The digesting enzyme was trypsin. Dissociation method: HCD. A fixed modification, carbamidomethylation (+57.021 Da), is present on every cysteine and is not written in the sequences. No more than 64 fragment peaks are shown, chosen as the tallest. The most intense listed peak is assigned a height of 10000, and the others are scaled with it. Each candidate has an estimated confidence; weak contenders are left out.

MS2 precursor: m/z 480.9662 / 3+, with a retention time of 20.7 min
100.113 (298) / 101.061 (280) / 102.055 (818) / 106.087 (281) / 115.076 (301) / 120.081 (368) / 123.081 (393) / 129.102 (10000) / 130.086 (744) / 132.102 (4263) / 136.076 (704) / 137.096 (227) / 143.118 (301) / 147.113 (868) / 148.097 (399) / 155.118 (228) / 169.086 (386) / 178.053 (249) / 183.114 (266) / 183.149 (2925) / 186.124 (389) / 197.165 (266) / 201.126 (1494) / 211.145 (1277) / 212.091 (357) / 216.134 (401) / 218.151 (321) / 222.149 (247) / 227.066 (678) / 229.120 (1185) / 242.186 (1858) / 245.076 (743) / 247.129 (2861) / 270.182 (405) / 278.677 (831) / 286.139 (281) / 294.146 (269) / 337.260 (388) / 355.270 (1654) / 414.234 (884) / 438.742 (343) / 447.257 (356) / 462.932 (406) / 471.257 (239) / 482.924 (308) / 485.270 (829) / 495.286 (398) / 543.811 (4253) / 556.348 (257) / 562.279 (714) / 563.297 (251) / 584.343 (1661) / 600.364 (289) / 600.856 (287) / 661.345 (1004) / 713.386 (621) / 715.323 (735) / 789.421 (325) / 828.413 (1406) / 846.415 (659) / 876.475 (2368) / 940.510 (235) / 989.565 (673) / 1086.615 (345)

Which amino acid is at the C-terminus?
Lysine, i.e. K.

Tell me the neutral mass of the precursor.
By the relation M = (m/z − 1.00728) × 3, M is 1439.877 Da.

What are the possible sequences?
LKIPISKVDASAAK
Confidence in the match: 99%

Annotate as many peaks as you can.
  129.102 y1-H2O
  543.811 y11 2+
  876.475 y9
  242.186 b2
  355.270 b3
  201.126 y2-NH3
  661.345 y7
  414.234 internal-KVDA
  147.113 y1
  130.086 y1-NH3
  562.279 y6
  989.565 y10
  495.286 y10 2+
  337.260 b3-H2O
  447.257 y5
  1086.615 y11
  438.742 y9 2+
  218.151 y2
  286.139 internal-VDA